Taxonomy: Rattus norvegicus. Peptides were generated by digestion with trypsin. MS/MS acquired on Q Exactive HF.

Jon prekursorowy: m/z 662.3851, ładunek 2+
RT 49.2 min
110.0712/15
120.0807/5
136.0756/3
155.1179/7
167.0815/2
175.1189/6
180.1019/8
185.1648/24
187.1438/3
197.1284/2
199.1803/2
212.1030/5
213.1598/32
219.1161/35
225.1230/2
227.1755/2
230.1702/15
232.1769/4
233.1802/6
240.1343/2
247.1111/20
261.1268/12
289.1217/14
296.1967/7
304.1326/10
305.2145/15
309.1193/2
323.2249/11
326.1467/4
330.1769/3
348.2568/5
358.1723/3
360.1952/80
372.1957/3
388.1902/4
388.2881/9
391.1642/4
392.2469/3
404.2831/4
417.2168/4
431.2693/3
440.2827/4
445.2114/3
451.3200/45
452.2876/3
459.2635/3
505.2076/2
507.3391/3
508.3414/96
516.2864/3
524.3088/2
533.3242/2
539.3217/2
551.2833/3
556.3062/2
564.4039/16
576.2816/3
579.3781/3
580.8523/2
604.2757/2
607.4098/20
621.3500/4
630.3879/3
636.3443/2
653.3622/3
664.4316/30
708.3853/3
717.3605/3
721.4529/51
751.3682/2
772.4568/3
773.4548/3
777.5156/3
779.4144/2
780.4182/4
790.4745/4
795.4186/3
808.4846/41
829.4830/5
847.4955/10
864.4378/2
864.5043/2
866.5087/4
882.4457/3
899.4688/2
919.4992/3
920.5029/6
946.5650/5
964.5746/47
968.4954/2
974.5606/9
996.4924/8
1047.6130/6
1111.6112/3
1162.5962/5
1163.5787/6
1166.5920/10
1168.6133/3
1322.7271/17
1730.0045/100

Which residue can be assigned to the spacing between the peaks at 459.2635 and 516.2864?
The observed gap, 57.0229, agrees with the residue mass of glycine (G), 57.0215.

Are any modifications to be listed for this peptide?
Yes. Present: oxidation on M3 and a TMTpro tag on K11.

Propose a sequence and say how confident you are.
VIM(+15.99)VGSGGVGK(+304.21) - 0.99

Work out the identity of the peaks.
y2	508.3414
b3	360.1952
y5	721.4529
y8	964.5746
y1	451.3200
y6	808.4846
internal M(+15.99)V-CO	219.1161
b2	213.1598
y4	664.4316
a2	185.1648
y3	607.4098
internal M(+15.99)V	247.1111
intact tag	305.2145
internal IM(+15.99)	261.1268
internal M(+15.99)VG	304.1326
y7-H2O	847.4955
b3-CH4SO	296.1967
y9-CH4SO	1047.6130
y8-H2O	946.5650
internal IM(+15.99)VG	417.2168
y6-H2O	790.4745
internal M(+15.99)VGS	391.1642
precursor-CH4SO 2+	630.3879
b5	516.2864
b4	459.2635
b5-CH4SO	452.2876
a4	431.2693
b8	717.3605
y9	1111.6112
b8-CH4SO	653.3622
y9-CH4SO 2+	524.3088
y9 2+	556.3062
b6-CH4SO	539.3217

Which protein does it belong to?
Ras-related protein Ral-B (Ralb, P36860), residues 17 to 27 (not unique: other genes encoding it, 1).